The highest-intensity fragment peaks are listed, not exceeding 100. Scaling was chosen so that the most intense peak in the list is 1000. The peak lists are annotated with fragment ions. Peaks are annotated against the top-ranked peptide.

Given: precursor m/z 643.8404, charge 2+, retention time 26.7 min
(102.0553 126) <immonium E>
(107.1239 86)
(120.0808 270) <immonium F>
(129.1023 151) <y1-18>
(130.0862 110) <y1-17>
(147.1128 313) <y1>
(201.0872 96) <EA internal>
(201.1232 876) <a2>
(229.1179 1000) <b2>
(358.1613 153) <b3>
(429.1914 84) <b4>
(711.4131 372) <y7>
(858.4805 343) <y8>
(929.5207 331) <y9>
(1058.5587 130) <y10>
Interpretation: VEEAFSGHALVK
ID confidence: 90%
Competing matches: none close
Theoretical neutral mass: 1285.6667 Da
Cleavages seen: 5 of 11
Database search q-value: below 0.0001

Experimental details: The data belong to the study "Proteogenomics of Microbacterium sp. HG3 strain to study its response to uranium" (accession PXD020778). Taxon: Microbacterium sp. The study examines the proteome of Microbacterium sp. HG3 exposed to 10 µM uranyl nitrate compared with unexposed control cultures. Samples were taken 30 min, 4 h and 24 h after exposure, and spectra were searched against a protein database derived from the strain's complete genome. Experimental condition: strain: HG3. Enzyme used for proteolysis: trypsin. The mass spectrometer used for acquisition was Q Exactive HF.